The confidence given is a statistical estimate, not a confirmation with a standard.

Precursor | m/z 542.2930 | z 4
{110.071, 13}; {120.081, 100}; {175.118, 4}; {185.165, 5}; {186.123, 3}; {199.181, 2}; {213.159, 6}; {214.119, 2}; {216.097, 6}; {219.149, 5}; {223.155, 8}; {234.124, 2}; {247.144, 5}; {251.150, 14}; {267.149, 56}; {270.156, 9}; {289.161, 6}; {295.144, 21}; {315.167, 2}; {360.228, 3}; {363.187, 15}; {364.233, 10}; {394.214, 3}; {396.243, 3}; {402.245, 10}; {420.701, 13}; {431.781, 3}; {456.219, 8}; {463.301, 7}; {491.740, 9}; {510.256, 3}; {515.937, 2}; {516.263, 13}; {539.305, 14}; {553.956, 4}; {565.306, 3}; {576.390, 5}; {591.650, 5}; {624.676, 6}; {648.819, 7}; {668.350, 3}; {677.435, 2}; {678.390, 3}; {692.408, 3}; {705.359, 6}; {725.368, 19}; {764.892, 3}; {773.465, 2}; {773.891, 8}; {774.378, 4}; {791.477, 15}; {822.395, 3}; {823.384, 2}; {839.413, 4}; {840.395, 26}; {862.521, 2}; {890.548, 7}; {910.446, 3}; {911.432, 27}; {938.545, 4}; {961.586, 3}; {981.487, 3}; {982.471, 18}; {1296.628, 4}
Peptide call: FFVLLHITNVAAN[+0.9840]GEHLNR (confident, 99%)
Modifications: deamidation on N13
Monoisotopic mass: 2165.1382 Da
Mass error: +2.2 ppm
Organism: Homo sapiens
Measured neutral mass: 2165.143 Da
Residues whose order the peaks leave open: T8-V10
Interpreted peaks: imm H 110.071; imm F 120.081; y1 175.118; int VL-CO 185.165; int NV-CO 186.123; int VL 213.159; int NV 214.119; int TN 216.097; int FV-CO 219.149; int LH-CO 223.155; int FV 247.144; int LH 251.150; a2 267.149; y4++ 270.156; y2 289.161; b2 295.144; int TNV 315.167; int FVL 360.228; y6++ 363.187; int LLH 364.233; b3 394.214; y3 402.245; y7++ 420.701; y8++ 456.219; int VLLH 463.301; y9++ 491.740; y14+++ 516.263; y4 539.305; y15+++ 553.956; y16+++ 591.650; y17+++ 624.676; y12++ 648.819; y5 668.350; y13++ 705.359; y6 725.368; y14++ 773.891; y7 840.395; y8 911.432; y9 982.471; y12 1296.628

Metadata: This one is from Homo sapiens. Protease: trypsin. The data were collected using HCD fragmentation.